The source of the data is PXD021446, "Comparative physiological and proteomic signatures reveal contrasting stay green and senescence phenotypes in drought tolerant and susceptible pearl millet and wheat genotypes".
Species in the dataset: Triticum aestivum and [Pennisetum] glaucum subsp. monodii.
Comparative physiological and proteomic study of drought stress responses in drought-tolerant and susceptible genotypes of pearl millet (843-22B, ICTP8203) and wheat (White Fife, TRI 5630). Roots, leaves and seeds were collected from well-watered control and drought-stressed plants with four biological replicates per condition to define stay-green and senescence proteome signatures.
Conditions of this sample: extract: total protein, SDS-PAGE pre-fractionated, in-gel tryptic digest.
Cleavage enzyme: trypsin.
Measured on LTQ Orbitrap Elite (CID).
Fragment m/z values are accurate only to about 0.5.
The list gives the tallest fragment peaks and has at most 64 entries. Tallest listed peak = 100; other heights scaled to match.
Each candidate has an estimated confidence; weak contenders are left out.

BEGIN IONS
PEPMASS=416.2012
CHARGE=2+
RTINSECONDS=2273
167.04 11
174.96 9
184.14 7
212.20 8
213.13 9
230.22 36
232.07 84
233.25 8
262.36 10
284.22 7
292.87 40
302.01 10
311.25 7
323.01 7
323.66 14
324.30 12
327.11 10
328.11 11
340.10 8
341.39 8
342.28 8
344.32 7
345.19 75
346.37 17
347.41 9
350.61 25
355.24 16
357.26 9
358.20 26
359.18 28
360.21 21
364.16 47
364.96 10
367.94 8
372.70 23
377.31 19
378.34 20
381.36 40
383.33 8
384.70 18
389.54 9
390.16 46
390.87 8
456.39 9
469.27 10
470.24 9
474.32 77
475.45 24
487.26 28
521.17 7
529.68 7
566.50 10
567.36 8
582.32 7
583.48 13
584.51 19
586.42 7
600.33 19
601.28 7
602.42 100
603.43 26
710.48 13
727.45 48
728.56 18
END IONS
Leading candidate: NDQELGR (prob. 99%)
Mods: none | Calculated monoisotopic mass: 830.3882 Da | Bond coverage: 4 of 6 | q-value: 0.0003
Peak identities: 232.07 [y2+] | 345.19 [y3+] | 474.32 [y4+] | 602.42 [y5+] | 230.22 [b2+] | 358.20 [b3+] | 487.26 [b4+] | 600.33 [b5+] | 212.20 [b2-H2O+] | 213.13 [b2-NH3+] | 340.10 [b3-H2O+] | 469.27 [b4-H2O+] | 582.32 [b5-H2O+] | 475.45 [y4+ isotope] | 601.28 [b5+ isotope] | 603.43 [y5+ isotope]